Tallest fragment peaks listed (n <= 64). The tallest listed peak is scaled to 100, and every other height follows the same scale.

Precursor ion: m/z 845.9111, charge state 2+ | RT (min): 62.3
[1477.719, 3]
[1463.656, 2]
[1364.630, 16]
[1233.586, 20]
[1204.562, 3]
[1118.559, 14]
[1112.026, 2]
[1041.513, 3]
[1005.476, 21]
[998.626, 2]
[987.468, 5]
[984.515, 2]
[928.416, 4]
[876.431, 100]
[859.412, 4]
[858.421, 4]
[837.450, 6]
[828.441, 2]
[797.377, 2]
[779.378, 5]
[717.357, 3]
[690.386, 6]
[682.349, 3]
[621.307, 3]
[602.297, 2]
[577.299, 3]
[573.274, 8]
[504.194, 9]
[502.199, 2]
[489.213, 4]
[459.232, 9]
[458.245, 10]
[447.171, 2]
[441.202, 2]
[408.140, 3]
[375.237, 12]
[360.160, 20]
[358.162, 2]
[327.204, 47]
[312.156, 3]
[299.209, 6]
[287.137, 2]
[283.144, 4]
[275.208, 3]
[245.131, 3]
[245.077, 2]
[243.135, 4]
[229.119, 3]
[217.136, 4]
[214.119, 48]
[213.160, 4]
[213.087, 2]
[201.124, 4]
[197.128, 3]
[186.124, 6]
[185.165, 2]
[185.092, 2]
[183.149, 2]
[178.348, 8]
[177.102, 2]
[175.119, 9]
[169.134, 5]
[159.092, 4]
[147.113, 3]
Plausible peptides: {"[Carbamyl]-AVLMDLEPGTMDSLR": "45%", "[Carbamyl]-AVLMDLEPGTMDSIR": "45%"}
These differ only by I and L, which have the same mass.
Measured neutral mass: 1689.808 Da
Explained peaks for the leading candidate: {"y1": 175.119, "internal-VL-CO": 185.165, "a2": 186.124, "internal-SL": 201.124, "internal-VL": 213.160, "b2": 214.119, "internal-LM-CO": 217.136, "internal-DL": 229.119, "internal-LE": 243.135, "internal-LM": 245.131, "a3": 299.209, "b3": 327.204, "internal-DLE": 358.162, "internal-LMD": 360.160, "y3": 375.237, "b4": 458.245, "internal-VLMD": 459.232, "internal-PGTMD": 502.199, "b5": 573.274, "y5": 621.307, "y7": 779.378, "y8-H2O": 858.421, "y8-NH3": 859.412, "y8": 876.431, "y9-H2O": 987.468, "y9": 1005.476, "y10": 1118.559, "y11": 1233.586, "y12": 1364.630, "y13": 1477.719}

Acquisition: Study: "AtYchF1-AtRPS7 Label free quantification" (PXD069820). The sample derives from Arabidopsis thaliana. Sample conditions: material: whole seedlings; time: 11 days old. The protease here was trypsin. Run on Orbitrap Fusion Lumos, fragmented with HCD.